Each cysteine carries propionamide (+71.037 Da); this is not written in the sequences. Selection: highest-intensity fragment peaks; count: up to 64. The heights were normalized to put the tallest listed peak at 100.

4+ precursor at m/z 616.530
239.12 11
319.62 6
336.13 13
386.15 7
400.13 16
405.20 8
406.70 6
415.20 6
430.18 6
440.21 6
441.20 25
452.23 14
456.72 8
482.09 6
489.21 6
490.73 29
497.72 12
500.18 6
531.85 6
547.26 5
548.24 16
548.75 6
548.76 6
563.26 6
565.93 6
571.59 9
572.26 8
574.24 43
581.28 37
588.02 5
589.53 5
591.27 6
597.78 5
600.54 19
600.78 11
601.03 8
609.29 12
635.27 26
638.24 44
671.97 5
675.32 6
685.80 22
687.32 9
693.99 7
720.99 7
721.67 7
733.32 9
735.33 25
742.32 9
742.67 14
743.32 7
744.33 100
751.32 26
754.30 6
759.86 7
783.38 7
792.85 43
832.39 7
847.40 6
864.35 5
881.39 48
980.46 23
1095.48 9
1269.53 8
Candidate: THM(ox)HDLKDVTCDVHYENYR
Estimated confidence: 99%
Could also be: none
PTMs: oxidation on M3
Chemical formula: C104H155N31O35S2
Theoretical neutral mass: 2462.0743 Da
Bond coverage: 15 of 18
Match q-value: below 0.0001
Precursor neutral mass: 2462.091 Da
Assigned peaks:
239.12 11 b_2
319.62 6 b_5++
336.13 13 n/a
386.15 7 b_3
400.13 16 n/a
405.20 8 n/a
406.70 6 n/a
415.20 6 n/a
430.18 6 n/a
440.21 6 b_7++
441.20 25 y_6++
452.23 14 y_3
456.72 8 n/a
482.09 6 n/a
489.21 6 b_8-NH3++
490.73 29 y_7++
497.72 12 b_8++
500.18 6 n/a
531.85 6 n/a
547.26 5 b_9++
548.24 16 y_8++
548.75 6 n/a
548.76 6 n/a
563.26 6 y_4-H2O
565.93 6 n/a
571.59 9 y_13+++
572.26 8 n/a
574.24 43 b_5-CH4SO
581.28 37 y_4
588.02 5 n/a
589.53 5 n/a
591.27 6 y_18++++
597.78 5 b_10++
600.54 19 n/a
600.78 11 n/a
601.03 8 n/a
609.29 12 y_14+++
635.27 26 y_9++
638.24 44 b_5
671.97 5 n/a
675.32 6 n/a
685.80 22 y_10++
687.32 9 b_6-CH4SO
693.99 7 n/a
720.99 7 n/a
721.67 7 n/a
733.32 9 b_6-H2O
735.33 25 y_11++
742.32 9 b_12++
742.67 14 n/a
743.32 7 n/a
744.33 100 y_5
751.32 26 b_6
754.30 6 n/a
759.86 7 n/a
783.38 7 n/a
792.85 43 y_12++
832.39 7 n/a
847.40 6 n/a
864.35 5 y_6-NH3
881.39 48 y_6
980.46 23 y_7
1095.48 9 y_8
1269.53 8 y_9

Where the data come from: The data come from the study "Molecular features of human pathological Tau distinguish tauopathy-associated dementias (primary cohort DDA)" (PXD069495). Source organism: Homo sapiens. Sample details: material: cerebral cortex; clinical group: Alzheimer disease; extract: sarkosyl-insoluble fraction. The peptides come from proteins digested with trypsin. Measured on timsTOF Pro.